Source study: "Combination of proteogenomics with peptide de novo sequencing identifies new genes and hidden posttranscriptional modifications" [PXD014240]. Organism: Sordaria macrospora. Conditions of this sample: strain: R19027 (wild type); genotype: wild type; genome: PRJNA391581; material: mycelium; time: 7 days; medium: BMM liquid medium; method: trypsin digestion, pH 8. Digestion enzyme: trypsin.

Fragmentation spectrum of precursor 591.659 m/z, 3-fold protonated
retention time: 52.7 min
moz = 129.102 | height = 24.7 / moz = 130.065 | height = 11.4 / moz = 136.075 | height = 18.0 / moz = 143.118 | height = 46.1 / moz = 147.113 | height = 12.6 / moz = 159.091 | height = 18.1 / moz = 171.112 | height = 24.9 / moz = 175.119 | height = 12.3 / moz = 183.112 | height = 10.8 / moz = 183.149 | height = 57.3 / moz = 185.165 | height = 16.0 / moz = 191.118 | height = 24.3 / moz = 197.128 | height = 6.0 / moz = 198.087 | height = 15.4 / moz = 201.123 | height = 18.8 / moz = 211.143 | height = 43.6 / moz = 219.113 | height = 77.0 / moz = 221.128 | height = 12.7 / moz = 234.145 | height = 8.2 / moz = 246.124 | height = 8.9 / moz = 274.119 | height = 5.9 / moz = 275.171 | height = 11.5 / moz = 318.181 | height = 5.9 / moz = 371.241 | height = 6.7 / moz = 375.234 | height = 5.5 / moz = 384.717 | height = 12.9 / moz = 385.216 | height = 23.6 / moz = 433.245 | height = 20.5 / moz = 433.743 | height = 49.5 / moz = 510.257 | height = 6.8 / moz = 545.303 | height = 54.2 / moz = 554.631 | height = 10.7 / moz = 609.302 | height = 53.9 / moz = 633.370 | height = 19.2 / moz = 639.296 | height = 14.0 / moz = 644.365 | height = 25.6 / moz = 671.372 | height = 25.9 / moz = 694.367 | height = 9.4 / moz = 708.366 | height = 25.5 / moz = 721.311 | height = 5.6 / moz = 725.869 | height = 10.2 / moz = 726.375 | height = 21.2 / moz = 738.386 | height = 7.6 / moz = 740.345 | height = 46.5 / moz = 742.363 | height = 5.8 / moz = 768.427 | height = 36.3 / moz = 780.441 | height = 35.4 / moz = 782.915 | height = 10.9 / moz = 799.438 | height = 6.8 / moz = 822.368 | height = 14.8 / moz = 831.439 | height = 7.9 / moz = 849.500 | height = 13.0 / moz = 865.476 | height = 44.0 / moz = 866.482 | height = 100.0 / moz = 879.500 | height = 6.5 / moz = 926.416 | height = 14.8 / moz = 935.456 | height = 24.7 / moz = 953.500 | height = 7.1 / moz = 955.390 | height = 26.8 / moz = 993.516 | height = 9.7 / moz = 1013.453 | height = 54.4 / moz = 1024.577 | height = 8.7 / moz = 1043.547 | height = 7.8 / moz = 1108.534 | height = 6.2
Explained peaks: 175.119 -> y1, 375.234 -> y3, 609.302 -> y5, 708.366 -> y6, 211.143 -> b2, 545.303 -> y5-CH4SO, 1043.547 -> y10-CH4SO, 183.149 -> a2
Possible peptides: {"LPIVDKDGNLVSM(+15.99)ISR": 0.90}
Share of listed intensity explained: 19%; Bonds covered: 5 of 15; Protein: Inosine-5'-monophosphate dehydrogenase (SMACR_02848, A0A8S8ZTT4); Protein positions: 217-232; Precursor neutral mass: 1771.955 Da; Order not shown by the fragments: L1-P2, I3-L10, S12-M13, I14-S15
Another precursor seems to contribute: FAVPPPIADAGK, 2+, precursor 591.83. Ions: 147.113 -> y1, 219.113 -> b2, 275.171 -> y3, 318.181 -> b3, 671.372 -> y7, 768.427 -> y8, 865.476 -> y9